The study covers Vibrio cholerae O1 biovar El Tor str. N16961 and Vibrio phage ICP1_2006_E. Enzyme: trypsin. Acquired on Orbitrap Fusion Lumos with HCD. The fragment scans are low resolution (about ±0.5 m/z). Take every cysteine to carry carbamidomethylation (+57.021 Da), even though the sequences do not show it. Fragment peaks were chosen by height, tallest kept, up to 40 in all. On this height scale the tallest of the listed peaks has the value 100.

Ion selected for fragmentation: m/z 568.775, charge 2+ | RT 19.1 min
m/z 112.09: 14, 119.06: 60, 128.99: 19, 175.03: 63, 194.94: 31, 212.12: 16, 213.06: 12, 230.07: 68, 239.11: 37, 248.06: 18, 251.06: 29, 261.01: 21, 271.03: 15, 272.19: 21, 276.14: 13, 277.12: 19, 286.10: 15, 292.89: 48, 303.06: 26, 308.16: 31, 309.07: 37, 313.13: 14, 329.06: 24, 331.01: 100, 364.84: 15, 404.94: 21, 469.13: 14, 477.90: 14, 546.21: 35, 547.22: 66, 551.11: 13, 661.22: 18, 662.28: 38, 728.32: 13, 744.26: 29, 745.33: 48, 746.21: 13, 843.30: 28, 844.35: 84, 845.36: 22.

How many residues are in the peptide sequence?
Residue count: 9.

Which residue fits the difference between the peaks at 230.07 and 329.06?
Taking the difference yields 98.99, in agreement with valine (V), residue mass 99.07.

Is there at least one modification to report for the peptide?
Yes, it carries oxidation on M4.

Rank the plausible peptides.
TQVM[+15.9949]DNKER, probability 98%

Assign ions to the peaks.
y1 175.03, y4 546.21, y5 661.22, y5++ 331.01, y6++ 404.94, b2 230.07, b3 329.06, y2-H2O 286.10, b2-H2O 212.12

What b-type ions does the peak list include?
b2 and b3.

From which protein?
Uncharacterized protein ORF85 (ORF85, F1D1A7, Vibrio phage), residues 308 to 316.